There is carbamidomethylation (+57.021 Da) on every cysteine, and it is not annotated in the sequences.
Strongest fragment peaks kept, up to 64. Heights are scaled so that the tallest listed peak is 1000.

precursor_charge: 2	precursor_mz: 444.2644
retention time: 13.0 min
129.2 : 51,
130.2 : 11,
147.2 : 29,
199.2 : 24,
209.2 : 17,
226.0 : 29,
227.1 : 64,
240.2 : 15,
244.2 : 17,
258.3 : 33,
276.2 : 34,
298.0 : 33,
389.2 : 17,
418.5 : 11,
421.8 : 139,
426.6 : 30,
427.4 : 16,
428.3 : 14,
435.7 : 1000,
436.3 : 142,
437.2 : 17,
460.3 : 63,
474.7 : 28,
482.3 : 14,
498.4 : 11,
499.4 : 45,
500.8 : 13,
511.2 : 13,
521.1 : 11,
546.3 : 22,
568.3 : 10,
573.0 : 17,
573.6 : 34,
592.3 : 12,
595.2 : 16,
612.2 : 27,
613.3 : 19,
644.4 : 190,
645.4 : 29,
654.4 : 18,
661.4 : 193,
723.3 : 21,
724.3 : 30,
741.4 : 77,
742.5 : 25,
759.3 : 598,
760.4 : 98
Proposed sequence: KDAIALEK - near certain, 99%
Mods: none | Molecular formula: C39H70N10O13 | Theoretical neutral mass: 886.5124 Da | Precursor error: +2.1 ppm | Share of listed intensity explained: 70% | Bond coverage: 6 of 7
Interpreted peaks: {"435.7": "precursor-H2O++", "759.3": "y7+", "644.4": "y6+", "760.4": "y7+ iso1", "227.1": "b2-NH3+", "460.3": "y4+", "129.2": "y1-H2O+", "499.4": "b5+", "276.2": "y2+", "258.3": "y2-H2O+", "298.0": "b3-NH3+", "724.3": "b7-NH3+", "147.2": "y1+", "645.4": "y6+ iso1", "226.0": "b2-H2O+", "612.2": "b6+", "723.3": "b7-H2O+"}

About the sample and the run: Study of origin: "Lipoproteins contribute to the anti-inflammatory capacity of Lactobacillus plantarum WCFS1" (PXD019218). In terms of species, the sample is from Lactiplantibacillus plantarum WCFS1. The sample: strain: WCFS1; material: culture supernatant proteins; medium: chemically defined medium; extract: TCA precipitation, SDS-PAGE gel slices; genotype: lgt deletion mutant; fraction: gel slice 5. Cleaved with trypsin. Note that the data were acquired on LTQ Orbitrap with CID fragmentation. MS2 resolution: low (0.5 m/z tolerance).